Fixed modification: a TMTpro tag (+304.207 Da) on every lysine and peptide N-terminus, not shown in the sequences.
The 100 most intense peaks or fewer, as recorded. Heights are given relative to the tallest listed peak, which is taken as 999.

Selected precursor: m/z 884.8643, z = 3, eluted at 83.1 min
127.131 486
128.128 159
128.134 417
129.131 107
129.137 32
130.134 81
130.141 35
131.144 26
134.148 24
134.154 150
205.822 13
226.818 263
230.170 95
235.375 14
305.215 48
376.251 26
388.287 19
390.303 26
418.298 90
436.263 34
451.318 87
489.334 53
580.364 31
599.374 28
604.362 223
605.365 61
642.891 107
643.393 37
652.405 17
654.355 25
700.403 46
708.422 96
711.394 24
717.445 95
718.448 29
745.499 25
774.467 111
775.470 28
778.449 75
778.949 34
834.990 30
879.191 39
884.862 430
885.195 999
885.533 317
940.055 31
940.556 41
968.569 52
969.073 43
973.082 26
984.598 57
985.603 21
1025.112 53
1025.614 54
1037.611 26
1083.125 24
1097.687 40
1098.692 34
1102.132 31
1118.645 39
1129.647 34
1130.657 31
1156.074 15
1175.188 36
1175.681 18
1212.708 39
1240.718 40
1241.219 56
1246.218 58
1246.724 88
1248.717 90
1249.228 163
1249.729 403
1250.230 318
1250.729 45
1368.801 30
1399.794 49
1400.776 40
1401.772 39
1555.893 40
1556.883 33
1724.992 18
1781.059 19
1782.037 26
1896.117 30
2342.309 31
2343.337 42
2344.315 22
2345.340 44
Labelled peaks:
  127.131 reporter
  128.128 reporter
  128.134 reporter
  129.131 reporter
  129.137 reporter
  130.134 reporter
  130.141 reporter
  131.144 reporter
  134.148 reporter
  134.154 reporter
  305.215 tag ion
  390.303 a1
  418.298 b1
  451.318 y1
  489.334 b2
  580.364 y2
  599.374 y6++
  604.362 b3
  605.365 b3 isotope
  642.891 y7++
  643.393 y7++ isotope
  700.403 y8++
  708.422 y4
  717.445 b4
  718.448 b4 isotope
  774.467 b5
  775.470 b5 isotope
  778.449 y10++
  778.949 y10++ isotope
  834.990 y11++
  879.191 precursor-NH3+++
  884.862 precursor+++
  885.195 precursor+++ isotope
  885.533 precursor+++ 2nd isotope
  940.055 y13++
  940.556 y13++ isotope
  968.569 y14++
  969.073 y14++ isotope
  973.082 b14++
  984.598 b7
  985.603 b7 isotope
  1025.112 y15++
  1025.614 y15++ isotope
  1097.687 b8
  1098.692 b8 isotope
  1368.801 b11
  1399.794 y8
  1555.893 y10
  1556.883 y10 isotope
Plausible peptides:
  LADLGPLIGVDSGKGAEK [99%]
Formula: C100[13C]21H205N23[15N]6O35; Error: +1.2 ppm; Bonds covered: 13 of 17; Measured neutral mass: 2651.571 Da; Order not fixed by the main ion series: P6-L7, G9-V10, G13-K14, G15-A16

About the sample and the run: Digestion enzyme: trypsin. The instrument was Orbitrap Fusion Lumos.